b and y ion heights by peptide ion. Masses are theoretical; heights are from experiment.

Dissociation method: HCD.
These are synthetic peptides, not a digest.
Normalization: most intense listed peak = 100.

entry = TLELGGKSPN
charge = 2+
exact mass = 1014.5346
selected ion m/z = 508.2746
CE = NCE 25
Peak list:
559.283; 100 <y6+>
215.139; 79 <b2+>
801.410; 74 <y8+>
344.182; 67 <b3+>
672.367; 62 <y7+>
502.262; 19 <y5+>
230.114; 17 <y2+>
457.266; 16 <b4+>
401.209; 11 <y8++>
317.146; 9 <y3+>
786.436; 9 <b8+>
280.145; 7 <y6++>
133.061; 4 <y1+>
445.241; 4 <y4+>
457.751; 4 <y9++>
514.287; 4 <b5+>
336.687; 2 <y7++>
442.248; 2 <b9++>
699.404; 2 <b7+>
$$$$

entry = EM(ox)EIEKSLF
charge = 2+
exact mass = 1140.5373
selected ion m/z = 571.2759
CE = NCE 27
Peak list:
166.086; 100 <y1+>
623.340; 63 <y5+>
865.467; 51 <y7+>
494.297; 27 <y4+>
736.424; 27 <y6+>
277.085; 21 <b2+>
863.382; 16 <b7+>
976.466; 15 <b8+>
279.170; 14 <y2+>
406.128; 9 <b3+>
506.755; 7 <y8++>
648.255; 6 <b5+>
488.736; 5 <b8++>
519.212; 5 <b4+>
432.194; 4 <b7++>
366.202; 3 <y3+>
776.349; 3 <b6+>
$$$$

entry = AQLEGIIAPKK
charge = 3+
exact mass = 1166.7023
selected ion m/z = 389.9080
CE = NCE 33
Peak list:
372.261; 100 <y3+>
443.298; 60 <y4+>
556.382; 31 <y5+>
726.487; 31 <y7+>
200.103; 30 <b2+>
147.113; 21 <y1+>
275.208; 20 <y2+>
855.530; 12 <y8+>
313.187; 5 <b3+>
363.747; 5 <y7++>
499.251; 5 <b5+>
669.466; 4 <y6+>
222.152; 3 <y4++>
278.694; 3 <y5++>
612.335; 3 <b6+>
186.634; 2 <y3++>
335.237; 1 <y6++>
442.230; 1 <b4+>
$$$$

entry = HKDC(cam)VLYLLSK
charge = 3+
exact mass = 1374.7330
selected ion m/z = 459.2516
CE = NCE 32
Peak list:
234.145; 100 <y2+>
623.376; 97 <y5+>
347.229; 73 <y3+>
460.313; 58 <y4+>
736.460; 42 <y6+>
147.113; 32 <y1+>
640.287; 31 <b5+>
541.219; 20 <b4+>
320.647; 18 <b5++>
753.371; 14 <b6+>
266.161; 11 <b2+>
377.189; 10 <b6++>
916.435; 10 <b7+>
381.188; 9 <b3+>
458.721; 7 <b7++>
515.263; 6 <b8++>
271.113; 5 <b4++>
1029.519; 5 <b8+>
312.192; 4 <y5++>
191.098; 2 <b3++>
230.660; 1 <y4++>
$$$$

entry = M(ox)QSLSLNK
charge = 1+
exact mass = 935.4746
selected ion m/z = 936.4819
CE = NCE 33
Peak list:
461.272; 100 <y4+>
276.101; 87 <b2+>
363.133; 64 <b3+>
661.388; 51 <y6+>
261.156; 49 <y2+>
374.240; 30 <y3+>
574.356; 24 <y5+>
563.249; 19 <b5+>
476.217; 15 <b4+>
789.446; 8 <y7+>
147.113; 7 <y1+>
676.333; 4 <b6+>
790.376; 3 <b7+>
$$$$

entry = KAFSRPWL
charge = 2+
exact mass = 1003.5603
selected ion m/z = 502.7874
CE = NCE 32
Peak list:
876.473; 100 <y7+>
805.436; 74 <y6+>
658.367; 17 <y5+>
415.234; 10 <y3+>
132.102; 7 <y1+>
200.139; 6 <b2+>
437.240; 3 <b7++>
571.335; 3 <y4+>
318.181; 2 <y2+>
590.341; 2 <b5+>
873.473; 2 <b7+>
$$$$

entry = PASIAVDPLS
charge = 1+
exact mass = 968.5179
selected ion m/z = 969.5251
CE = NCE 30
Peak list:
440.250; 100 <b5+>
654.346; 85 <b7+>
256.129; 57 <b3+>
539.319; 39 <b6+>
369.213; 38 <b4+>
316.187; 37 <y3+>
169.097; 20 <b2+>
431.214; 16 <y4+>
864.483; 6 <b9+>
751.398; 5 <b8+>
219.134; 3 <y2+>
714.403; 3 <y7+>
601.319; 2 <y6+>
$$$$

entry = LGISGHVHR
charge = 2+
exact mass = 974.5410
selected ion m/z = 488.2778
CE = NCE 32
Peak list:
692.359; 100 <y6+>
431.736; 53 <y8++>
346.683; 45 <y6++>
605.327; 35 <y5+>
175.119; 24 <y1+>
862.464; 24 <y8+>
403.225; 22 <y7++>
312.178; 21 <y2+>
411.246; 18 <y3+>
548.305; 14 <y4+>
171.113; 12 <b2+>
274.656; 11 <y4++>
805.443; 10 <y7+>
303.167; 9 <y5++>
565.309; 5 <b6+>
664.378; 5 <b7+>
284.197; 4 <b3+>
801.437; 3 <b8+>
371.229; 2 <b4+>
$$$$

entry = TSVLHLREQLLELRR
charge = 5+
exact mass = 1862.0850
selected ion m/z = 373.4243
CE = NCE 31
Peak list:
525.986; 100 <y12+++>
488.292; 79 <y11+++>
175.119; 42 <y1+>
222.656; 42 <y3++>
442.605; 37 <y10+++>
343.719; 5 <y5++>
559.009; 5 <y13+++>
$$$$

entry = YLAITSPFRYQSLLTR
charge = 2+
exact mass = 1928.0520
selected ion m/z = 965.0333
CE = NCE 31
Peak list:
175.119; 100 <y1+>
348.192; 100 <b3+>
277.155; 79 <b2+>
1754.948; 27 <b15+>
684.375; 23 <y11++>
880.489; 22 <y7+>
1540.816; 17 <b13+>
640.859; 16 <y10++>
1653.900; 14 <b14+>
276.167; 13 <y2+>
826.960; 13 <y14++>
717.425; 11 <y6+>
1468.791; 11 <y12+>
734.899; 10 <y12++>
883.502; 10 <y15++>
389.251; 9 <y3+>
461.276; 9 <b4+>
791.441; 9 <y13++>
1049.578; 8 <b9+>
1340.700; 8 <b11+>
$$$$

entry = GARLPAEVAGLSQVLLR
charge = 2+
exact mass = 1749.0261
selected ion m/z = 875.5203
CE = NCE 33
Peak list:
1352.790; 100 <y13+>
285.167; 74 <b3+>
175.119; 72 <y1+>
1055.657; 49 <y10+>
695.383; 40 <b7+>
1465.874; 34 <y14+>
398.251; 33 <b4+>
956.589; 32 <y9+>
885.552; 26 <y8+>
922.510; 19 <b10+>
675.380; 18 <b14++>
1575.922; 18 <b16+>
518.301; 17 <b11++>
715.446; 17 <y6+>
1035.595; 16 <b11+>
1184.700; 16 <y11+>
865.489; 15 <b9+>
794.452; 14 <b8+>
676.898; 13 <y13++>
1250.685; 12 <b13+>
1255.737; 12 <y12+>
1349.754; 12 <b14+>
288.203; 10 <y2+>
561.817; 10 <b12++>
1462.838; 10 <b15+>
129.066; 9 <b2+>
461.759; 9 <b10++>
401.287; 8 <y3+>
625.846; 8 <b13++>
811.491; 8 <y15++>
1122.627; 8 <b12+>
628.414; 6 <y5+>
847.010; 6 <y16++>
433.248; 5 <b9++>
500.355; 5 <y4+>
566.341; 5 <b6+>
731.922; 5 <b15++>
733.440; 5 <y14++>
828.530; 4 <y7+>
397.730; 2 <b8++>
788.464; 2 <b16++>
$$$$

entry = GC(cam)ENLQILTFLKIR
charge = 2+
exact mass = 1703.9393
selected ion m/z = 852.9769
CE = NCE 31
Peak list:
1131.725; 100 <y9+>
890.582; 96 <y7+>
1003.666; 87 <y8+>
777.498; 55 <y6+>
574.229; 37 <b5+>
218.059; 29 <b2+>
676.450; 25 <y5+>
1244.809; 24 <y10+>
416.298; 19 <y3+>
288.203; 18 <y2+>
461.145; 17 <b4+>
1358.852; 16 <y11+>
175.119; 15 <y1+>
529.382; 15 <y4+>
679.930; 13 <y11++>
744.451; 13 <y12++>
347.102; 12 <b3+>
815.372; 11 <b7+>
702.288; 10 <b6+>
1487.894; 10 <y12+>
622.908; 7 <y10++>
824.466; 4 <y13++>
928.456; 4 <b8+>
1530.835; 3 <b13+>
566.366; 2 <y9++>
1176.572; 2 <b10+>
1029.503; 1 <b9+>
$$$$

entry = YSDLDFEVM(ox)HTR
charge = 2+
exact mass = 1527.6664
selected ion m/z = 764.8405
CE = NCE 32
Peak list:
366.130; 100 <b3+>
935.440; 55 <y7+>
1050.467; 55 <y8+>
413.226; 54 <y3+>
175.119; 49 <y1+>
788.372; 40 <y6+>
659.329; 38 <y5+>
276.167; 33 <y2+>
251.103; 32 <b2+>
560.261; 28 <y4+>
468.224; 25 <y7++>
1163.551; 19 <y9+>
582.279; 17 <y9++>
1278.578; 17 <y10+>
683.309; 15 <y11++>
525.737; 14 <y8++>
594.241; 14 <b5+>
$$$$

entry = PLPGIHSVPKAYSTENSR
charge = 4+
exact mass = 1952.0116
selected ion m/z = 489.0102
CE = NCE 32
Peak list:
581.632; 100 <y16+++>
693.316; 51 <y6+>
576.786; 34 <y10++>
211.144; 31 <b2+>
606.284; 28 <y5+>
856.380; 27 <y7+>
927.417; 25 <y8+>
505.237; 17 <y4+>
619.327; 17 <y17+++>
738.365; 16 <y13++>
492.579; 14 <y13+++>
175.119; 12 <y1+>
669.836; 12 <y12++>
376.194; 11 <y3+>
1152.564; 10 <y10+>
626.320; 7 <y11++>
549.281; 6 <y15+++>
823.418; 6 <y15++>
478.302; 5 <b5+>
528.259; 5 <y9++>
262.151; 3 <y2+>
351.700; 3 <b7++>
401.235; 3 <b8++>
801.462; 3 <b8+>
428.693; 2 <y7++>
530.274; 2 <y14+++>
1055.512; 2 <y9+>
$$$$